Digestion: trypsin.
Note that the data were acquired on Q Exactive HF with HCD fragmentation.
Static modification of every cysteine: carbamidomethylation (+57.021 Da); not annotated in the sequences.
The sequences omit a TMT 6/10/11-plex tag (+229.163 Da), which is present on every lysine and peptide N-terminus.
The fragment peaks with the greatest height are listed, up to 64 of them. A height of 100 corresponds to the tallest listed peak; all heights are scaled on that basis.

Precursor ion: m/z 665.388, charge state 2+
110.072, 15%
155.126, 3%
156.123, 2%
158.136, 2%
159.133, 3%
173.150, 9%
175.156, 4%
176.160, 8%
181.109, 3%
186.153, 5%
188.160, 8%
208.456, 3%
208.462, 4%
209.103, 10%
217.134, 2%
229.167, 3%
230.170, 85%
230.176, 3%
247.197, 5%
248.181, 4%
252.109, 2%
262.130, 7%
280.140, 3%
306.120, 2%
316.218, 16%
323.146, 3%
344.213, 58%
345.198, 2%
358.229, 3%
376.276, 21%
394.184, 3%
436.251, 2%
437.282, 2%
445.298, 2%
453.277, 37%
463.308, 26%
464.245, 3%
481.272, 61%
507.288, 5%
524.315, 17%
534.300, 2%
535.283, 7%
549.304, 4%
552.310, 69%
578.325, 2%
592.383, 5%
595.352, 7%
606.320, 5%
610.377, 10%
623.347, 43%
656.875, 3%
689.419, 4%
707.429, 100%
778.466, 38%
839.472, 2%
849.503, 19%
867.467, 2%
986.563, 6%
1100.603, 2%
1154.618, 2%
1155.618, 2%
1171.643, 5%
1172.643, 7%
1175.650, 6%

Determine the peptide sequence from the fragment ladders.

With a charge of 2+, the precursor at m/z 665.388 amounts to 1328.761 Da as a neutral molecule.

The y ladder begins at 19.018 (water plus a proton) and is read from the C-terminus:
y1 376.276: +357.258 = K(+229.16)
y2 463.308: +87.032 = S
y3 610.377: +147.069 = F
y4 707.429: +97.052 = P
y5 778.466: +71.037 = A
y6 849.503: +71.037 = A
y7 986.563: +137.060 = H
MH+ minus the last y ion: 343.21 = N with the terminal +229.16

With a proton (1.007) as the starting point, the b ladder from the N-terminus reads:
b1 344.213: +343.206 = N with the terminal +229.16
b2 481.272: +137.059 = H
b3 552.310: +71.038 = A
b4 623.347: +71.037 = A
b6 867.467: +244.120 = a gap consistent with F + P, or L/I + M
What remains between the final b ion and the whole peptide (MH+, less water)? 444.29 = a gap consistent with K(+229.16) + S

The matched sequence, NHAAPFSK, has a theoretical mass of 1328.761 Da.

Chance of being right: 99%
Fragment matches: 110.072 imm H, 181.109 HA-CO internal, 209.103 HA internal, 230.170 whole tag, 280.140 HAA internal, 316.218 a1, 344.213 b1, 376.276 y1, 445.298 y2-H2O, 453.277 a2, 463.308 y2, 464.245 b2-NH3, 481.272 b2, 524.315 a3, 534.300 b3-H2O, 535.283 b3-NH3, 552.310 b3, 595.352 a4, 606.320 b4-NH3, 610.377 y3, 623.347 b4, 656.875 p-NH3++, 689.419 y4-H2O, 707.429 y4, 778.466 y5, 839.472 a6, 849.503 y6, 867.467 b6, 986.563 y7